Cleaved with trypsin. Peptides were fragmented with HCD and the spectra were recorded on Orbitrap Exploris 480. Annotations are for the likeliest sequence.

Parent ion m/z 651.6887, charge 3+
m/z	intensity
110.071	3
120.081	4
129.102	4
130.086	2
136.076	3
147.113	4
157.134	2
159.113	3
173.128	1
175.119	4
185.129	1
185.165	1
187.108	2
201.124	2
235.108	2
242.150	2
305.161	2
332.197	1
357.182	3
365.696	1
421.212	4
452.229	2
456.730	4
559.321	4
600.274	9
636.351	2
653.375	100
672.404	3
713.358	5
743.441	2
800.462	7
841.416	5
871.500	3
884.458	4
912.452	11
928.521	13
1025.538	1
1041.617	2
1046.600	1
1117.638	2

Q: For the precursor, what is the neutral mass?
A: Mass (neutral) 1952.044 Da, computed as (m/z − 1.00728) × 3.

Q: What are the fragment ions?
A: y1-H2O+ = 129.102; y1-NH3+ = 130.086; y1+ = 147.113; y3++ = 159.113; AIG internal = 242.150; b7++ = 357.182; b8++ = 421.212; b9++ = 456.730; y5+ = 559.321; b6+ = 600.274; y6+ = 672.404; b7+ = 713.358; y7+ = 743.441; y8+ = 800.462; b8+ = 841.416; y9+ = 871.500; a9+ = 884.458; b9+ = 912.452; y10+ = 928.521; b10+ = 1025.538

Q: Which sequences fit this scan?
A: ERGGAELQAIGAGALNQAVK
ID confidence: confident, 99%

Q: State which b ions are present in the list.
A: b6, b7, b8, b9 and b10.

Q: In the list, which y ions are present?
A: y1, y3, y5, y6, y7, y8, y9 and y10.

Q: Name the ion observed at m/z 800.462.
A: The signal at m/z 800.462 corresponds to y8+, namely the last 8 residues (GALNQAVK), charge 1+.